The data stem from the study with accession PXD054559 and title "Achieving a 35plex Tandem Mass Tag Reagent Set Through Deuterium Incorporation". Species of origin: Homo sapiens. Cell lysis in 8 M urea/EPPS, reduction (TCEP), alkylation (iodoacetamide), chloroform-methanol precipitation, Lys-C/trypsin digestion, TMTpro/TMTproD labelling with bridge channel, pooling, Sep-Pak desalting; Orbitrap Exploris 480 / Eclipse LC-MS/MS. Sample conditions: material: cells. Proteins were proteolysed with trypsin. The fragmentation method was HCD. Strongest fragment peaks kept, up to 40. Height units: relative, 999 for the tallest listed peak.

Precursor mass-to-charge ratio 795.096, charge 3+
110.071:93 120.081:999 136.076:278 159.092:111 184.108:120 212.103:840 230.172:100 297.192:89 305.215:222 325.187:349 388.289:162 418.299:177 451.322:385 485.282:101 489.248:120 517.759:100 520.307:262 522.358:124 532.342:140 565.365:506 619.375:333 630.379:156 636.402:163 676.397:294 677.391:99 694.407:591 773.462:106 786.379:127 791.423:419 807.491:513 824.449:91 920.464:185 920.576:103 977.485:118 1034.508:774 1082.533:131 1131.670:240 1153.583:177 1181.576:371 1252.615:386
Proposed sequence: (tmtpro)-TNVGDEGGFAPNILENK(tmtpro)
Probability: 0.99
Mods: a TMTpro tag on the N-terminus and a TMTpro tag on K17
Molecular formula: C92[13C]14H169N23[15N]4O34
Explained intensity: 77%
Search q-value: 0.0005
Protein's organism: Homo sapiens
Observed mass: 2382.266 Da
Residues whose order the peaks leave open: T1-N2, P11-N12
Ion assignments: 120.081 = F immonium, 212.103 = PN internal, 1034.508 = b8, 694.407 = y3, 807.491 = y4, 565.365 = y2, 791.423 = b5, 1252.615 = b10, 451.322 = y1, 1181.576 = b9, 325.187 = PNI internal, 619.375 = b3, 676.397 = b4, 520.307 = b2, 1131.670 = y7, 305.215 = whole tag, 920.464 = b6, 1153.583 = a9, 184.108 = PN-CO internal, 977.485 = b7, 920.576 = y5